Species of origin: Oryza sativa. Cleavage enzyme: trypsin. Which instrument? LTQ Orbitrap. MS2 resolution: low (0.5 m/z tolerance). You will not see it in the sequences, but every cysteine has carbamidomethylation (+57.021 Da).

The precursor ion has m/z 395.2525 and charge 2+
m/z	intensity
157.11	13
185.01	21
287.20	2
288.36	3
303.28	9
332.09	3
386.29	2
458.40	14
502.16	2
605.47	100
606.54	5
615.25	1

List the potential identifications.
AIFGLLR
Estimated confidence: 0.98
Also possible: none in contention

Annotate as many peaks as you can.
458.40: y4, 605.47: y5, 303.28: y5++, 185.01: b2, 332.09: b3, 502.16: b5, 615.25: b6, 157.11: a2 or y1-H2O, 606.54: y5 isotope

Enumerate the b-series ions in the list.
b2, b3, b5 and b6.

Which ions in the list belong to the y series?
y4 and y5.